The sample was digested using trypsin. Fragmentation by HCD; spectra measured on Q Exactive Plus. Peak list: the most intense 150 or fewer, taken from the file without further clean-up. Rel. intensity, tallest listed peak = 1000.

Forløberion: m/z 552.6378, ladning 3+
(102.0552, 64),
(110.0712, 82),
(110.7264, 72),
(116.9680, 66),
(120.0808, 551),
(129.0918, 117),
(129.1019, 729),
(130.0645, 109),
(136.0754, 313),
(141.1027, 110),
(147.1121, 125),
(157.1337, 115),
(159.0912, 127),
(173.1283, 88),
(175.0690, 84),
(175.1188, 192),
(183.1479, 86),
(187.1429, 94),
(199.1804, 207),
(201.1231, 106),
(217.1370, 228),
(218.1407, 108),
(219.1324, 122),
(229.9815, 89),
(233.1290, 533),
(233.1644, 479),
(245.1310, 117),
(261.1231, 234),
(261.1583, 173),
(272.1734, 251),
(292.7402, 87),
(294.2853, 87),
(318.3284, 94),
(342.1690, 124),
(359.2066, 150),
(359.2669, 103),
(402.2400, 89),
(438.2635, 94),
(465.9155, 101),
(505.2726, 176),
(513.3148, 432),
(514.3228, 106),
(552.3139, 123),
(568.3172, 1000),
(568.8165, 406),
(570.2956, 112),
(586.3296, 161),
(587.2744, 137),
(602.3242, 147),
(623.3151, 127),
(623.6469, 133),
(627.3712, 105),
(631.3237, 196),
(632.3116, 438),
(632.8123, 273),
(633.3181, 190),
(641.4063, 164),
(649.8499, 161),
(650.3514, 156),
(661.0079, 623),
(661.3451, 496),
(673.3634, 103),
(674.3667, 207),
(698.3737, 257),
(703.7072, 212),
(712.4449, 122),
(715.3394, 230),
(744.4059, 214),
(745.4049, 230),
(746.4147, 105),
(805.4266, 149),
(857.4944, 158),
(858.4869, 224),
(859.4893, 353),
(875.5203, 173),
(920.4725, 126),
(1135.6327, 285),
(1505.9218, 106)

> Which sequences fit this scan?
1. FLPYPYYAKPAAVR, firm, 99%

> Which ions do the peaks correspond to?
| m/z | ion |
|---|---|
| 120.08 | imm(F) |
| 136.08 | imm(Y) |
| 175.12 | y1 |
| 233.16 | a2 |
| 261.16 | b2 |
| 438.26 | y8++ |
| 465.92 | y12+++ |
| 513.31 | y5 |
| 514.32 | y5 isotope |
| 568.32 | y10++ |
| 568.82 | y10++ isotope |
| 623.32 | internal PYYAK |
| 641.41 | y6 |
| 649.85 | y11++ |
| 650.35 | y11++ isotope |
| 698.37 | y12++ |
| 712.44 | y7 |
| 858.49 | y8-NH3 |
| 875.52 | y8 |
| 1135.63 | y10 |